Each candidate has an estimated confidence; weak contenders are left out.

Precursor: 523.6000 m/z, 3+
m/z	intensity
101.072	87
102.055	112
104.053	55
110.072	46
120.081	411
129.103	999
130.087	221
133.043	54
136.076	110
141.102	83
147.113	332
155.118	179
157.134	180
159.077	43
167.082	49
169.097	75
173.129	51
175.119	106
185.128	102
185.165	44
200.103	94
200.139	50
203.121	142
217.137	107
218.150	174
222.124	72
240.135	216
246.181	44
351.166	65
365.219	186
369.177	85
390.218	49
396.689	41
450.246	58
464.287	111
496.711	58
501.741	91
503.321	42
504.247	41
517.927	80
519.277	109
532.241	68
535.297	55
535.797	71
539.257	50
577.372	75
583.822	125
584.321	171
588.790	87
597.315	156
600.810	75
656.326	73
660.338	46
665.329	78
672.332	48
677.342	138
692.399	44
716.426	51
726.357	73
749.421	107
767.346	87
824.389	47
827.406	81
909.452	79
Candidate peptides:
1. [Gln->pyro-Glu]-QKEYKC[Carbamidomethyl]GDLVFAK | 0.99
Mods: cyclisation to pyroglutamate on the N-terminus and carbamidomethylation on C6; Precursor mass error: +4.9 ppm; Explained intensity: 59%; Protein: Hepatoma-derived growth factor (HDGF, P51858); Organism: Homo sapiens; Residues whose order the peaks leave open: Q1-K2
Assigned peaks: imm. Q 101.072 | imm. E 102.055 | imm. F 120.081 | y1-H2O 129.103 | y1-NH3 130.087 | imm. C(cam) 133.043 | imm. Y 136.076 | y1 147.113 | y2-H2O 200.139 | y2 218.150 | b2-H2O 222.124 | b2 240.135 | b3-H2O 351.166 | y3 365.219 | b3 369.177 | y4 464.287 | b8^2 496.711 | a4 504.247 | parent-NH3^3 517.927 | y9^2 519.277 | b4 532.241 | y5 577.372 | y10^2 600.810 | y11-H2O^2 656.326 | b5 660.338 | y11^2 665.329 | y6 692.399 | y7 749.421 | y8 909.452

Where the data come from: Sample source (organism): Homo sapiens. Recorded for this sample: strain: K562; material: cytoplasmic fraction; extract: total protein; method: nanoLC-MS/MS Q Exactive Plus, data-dependent. Digestion protease: trypsin. Fragmentation = HCD.